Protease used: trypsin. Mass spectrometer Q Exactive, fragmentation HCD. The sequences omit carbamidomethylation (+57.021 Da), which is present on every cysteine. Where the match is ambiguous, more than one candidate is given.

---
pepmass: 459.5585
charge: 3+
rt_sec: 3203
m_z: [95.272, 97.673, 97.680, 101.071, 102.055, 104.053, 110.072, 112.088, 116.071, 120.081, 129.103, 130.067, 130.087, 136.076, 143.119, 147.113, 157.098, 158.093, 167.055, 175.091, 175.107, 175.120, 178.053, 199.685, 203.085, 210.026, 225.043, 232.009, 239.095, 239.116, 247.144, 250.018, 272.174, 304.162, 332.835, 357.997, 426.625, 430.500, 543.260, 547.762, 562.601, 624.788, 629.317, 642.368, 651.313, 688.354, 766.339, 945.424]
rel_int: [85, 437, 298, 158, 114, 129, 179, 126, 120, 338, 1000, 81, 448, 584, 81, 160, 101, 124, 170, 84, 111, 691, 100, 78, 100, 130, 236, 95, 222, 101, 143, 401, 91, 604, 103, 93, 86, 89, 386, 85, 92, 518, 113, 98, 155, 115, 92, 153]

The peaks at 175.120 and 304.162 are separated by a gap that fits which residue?
For a gap of 129.042, the match is glutamate (E), with residue mass 129.043.

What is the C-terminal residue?
R, that is, arginine.

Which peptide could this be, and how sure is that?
{"KYYRDFAEER": "99%"}

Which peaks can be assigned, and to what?
175.120 y1 | 304.162 y2 | 136.076 imm(Y) | 624.788 y9(2+) | 543.260 y8(2+) | 120.081 imm(F) | 651.313 y5 | 112.088 imm(R-17) | 158.093 y1-17 | 102.055 imm(E) | 766.339 y6

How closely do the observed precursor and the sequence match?
Calculated m/z: 459.5580; error: +1.2 ppm.

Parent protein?
Uncharacterized protein (LtaPh_0501300, A0A640K9F6, Leishmania tarentolae), residues 322 to 331.

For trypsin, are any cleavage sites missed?
2, located after K1 and R4.